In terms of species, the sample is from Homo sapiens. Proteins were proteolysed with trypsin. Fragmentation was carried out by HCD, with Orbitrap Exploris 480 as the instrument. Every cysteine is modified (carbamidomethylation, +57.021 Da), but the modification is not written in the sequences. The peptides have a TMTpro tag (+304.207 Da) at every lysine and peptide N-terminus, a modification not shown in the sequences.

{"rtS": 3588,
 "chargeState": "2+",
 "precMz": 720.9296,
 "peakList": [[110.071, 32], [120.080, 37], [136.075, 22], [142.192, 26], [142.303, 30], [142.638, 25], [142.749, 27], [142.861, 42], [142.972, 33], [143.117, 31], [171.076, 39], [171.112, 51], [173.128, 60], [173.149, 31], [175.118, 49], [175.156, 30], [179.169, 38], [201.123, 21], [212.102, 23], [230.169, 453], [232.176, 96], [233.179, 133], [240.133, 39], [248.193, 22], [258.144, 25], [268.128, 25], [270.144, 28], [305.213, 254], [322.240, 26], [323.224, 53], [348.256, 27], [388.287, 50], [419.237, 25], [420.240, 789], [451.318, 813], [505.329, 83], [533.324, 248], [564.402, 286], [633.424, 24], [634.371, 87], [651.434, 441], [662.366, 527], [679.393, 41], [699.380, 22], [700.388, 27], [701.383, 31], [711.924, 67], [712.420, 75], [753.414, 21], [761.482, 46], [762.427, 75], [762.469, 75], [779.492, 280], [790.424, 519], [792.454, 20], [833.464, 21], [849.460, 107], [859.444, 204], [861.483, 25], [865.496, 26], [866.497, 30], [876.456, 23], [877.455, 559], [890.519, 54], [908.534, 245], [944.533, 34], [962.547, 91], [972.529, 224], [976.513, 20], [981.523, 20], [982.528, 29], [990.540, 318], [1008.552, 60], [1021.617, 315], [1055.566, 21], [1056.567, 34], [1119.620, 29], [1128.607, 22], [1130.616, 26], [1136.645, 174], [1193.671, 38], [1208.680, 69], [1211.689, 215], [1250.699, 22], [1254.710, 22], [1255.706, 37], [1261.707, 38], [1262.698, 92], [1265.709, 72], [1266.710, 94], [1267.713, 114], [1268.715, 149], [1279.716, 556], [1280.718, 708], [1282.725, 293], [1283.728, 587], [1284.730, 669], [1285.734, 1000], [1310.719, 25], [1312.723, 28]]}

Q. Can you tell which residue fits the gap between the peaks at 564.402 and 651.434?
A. The distance between the peaks is 87.032, which fits the residue mass of serine (S), 87.032.

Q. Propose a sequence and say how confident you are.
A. DIEQSIK, probability 99%

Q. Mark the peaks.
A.
451.32	y1
420.24	b1
877.46	b5
662.37	b3
790.42	b4
651.43	y3
990.54	b6
1021.62	y6
564.40	y2
779.49	y4
305.21	cleaved tag
533.32	b2
908.53	y5
972.53	b6-H2O
859.44	b5-H2O
849.46	a5
962.55	a6
634.37	a3
505.33	a2
712.42	p-NH3^2
762.43	a4
762.47	y4-NH3
711.92	p-H2O^2
173.13	internal SI-CO
890.52	y5-H2O
761.48	y4-H2O
633.42	y3-H2O
201.12	internal SI

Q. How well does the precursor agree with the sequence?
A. With a calculated m/z of 720.9313, the error comes to -2.4 ppm.